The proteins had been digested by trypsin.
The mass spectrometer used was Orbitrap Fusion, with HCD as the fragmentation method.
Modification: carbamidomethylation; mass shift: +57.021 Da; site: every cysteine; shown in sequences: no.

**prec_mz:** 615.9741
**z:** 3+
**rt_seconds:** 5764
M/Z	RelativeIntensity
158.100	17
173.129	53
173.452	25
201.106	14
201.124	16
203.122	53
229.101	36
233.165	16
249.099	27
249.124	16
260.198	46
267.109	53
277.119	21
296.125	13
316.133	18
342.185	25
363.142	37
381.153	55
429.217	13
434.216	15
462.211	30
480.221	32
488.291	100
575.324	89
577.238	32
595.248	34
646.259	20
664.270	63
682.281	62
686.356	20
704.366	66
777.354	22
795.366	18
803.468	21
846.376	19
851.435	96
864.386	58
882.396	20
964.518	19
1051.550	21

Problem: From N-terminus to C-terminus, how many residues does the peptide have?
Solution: It contains 16 residues.

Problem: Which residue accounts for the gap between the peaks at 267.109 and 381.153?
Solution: That is a gap of 114.044, so it matches asparagine (N) (residue mass 114.043).

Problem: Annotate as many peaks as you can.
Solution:
173.129  int. SI-28
201.106  int. PM-28
201.124  int. SI
229.101  int. PM
249.099  b2-18
249.124  int. FE-28
260.198  y2
267.109  b2
277.119  int. FE
316.133  int. SPM
342.185  int. PML
363.142  b3-18
381.153  b3
429.217  int. SPML
462.211  b4-18
480.221  b4
488.291  y4
575.324  y5
577.238  b5-18
595.248  b5
664.270  b6-18
682.281  b6
686.356  y6-18
704.366  y6
777.354  b7-18
795.366  b7
851.435  y7
864.386  b8-18
882.396  b8
964.518  y8
1051.550  y9

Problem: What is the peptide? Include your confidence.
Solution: EHNVDSISLFESPMLK - 99%

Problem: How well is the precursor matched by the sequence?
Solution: Using the theoretical m/z of 615.9732, one obtains an error of +1.4 ppm.

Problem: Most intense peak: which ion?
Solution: That peak, m/z 488.291, is y4: the last 4 residues (PMLK), charge 1+.

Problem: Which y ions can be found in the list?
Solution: y2, y4, y5, y6, y7, y8 and y9.